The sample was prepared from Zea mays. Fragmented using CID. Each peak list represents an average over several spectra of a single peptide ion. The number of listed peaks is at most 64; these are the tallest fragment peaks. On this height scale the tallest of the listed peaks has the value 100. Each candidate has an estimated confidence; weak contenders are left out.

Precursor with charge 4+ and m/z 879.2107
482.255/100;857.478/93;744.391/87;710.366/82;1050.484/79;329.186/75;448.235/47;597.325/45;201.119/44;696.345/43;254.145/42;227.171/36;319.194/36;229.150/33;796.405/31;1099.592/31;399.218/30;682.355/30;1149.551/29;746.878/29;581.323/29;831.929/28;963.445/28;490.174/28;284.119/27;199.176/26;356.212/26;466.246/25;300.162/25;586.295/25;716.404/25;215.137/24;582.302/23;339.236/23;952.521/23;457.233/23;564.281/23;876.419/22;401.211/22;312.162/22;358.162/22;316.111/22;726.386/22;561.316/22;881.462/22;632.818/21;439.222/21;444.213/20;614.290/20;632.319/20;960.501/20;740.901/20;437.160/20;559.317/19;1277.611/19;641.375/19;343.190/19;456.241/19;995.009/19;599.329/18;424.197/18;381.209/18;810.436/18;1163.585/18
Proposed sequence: IQGIGAGFIPGVLDVDLLDETLQVSSDEAIETAK
Confidence in the match: 0.90
Calculated mass: 3512.8138 Da
Share of listed intensity explained: 42%
Cleavages seen: 11 of 33
Protein match: Cysteine synthase (P80608)
Position in protein: 226-259
Peak assignments: 201.119: y2-NH3, 254.145: internal-PGV, 316.111: internal-DEA, 319.194: y3, 343.190: internal-TLQ, 358.162: internal-LDE, 448.235: y4, 482.255: internal-PGVLD, 561.316: y5, 581.323: internal-PGVLDV, 597.325: b7, 716.404: a8, 726.386: b8-H2O, 744.391: b8, 857.478: b9, 876.419: y8, 963.445: y9, 1050.484: y10, 1149.551: y11, 1277.611: y12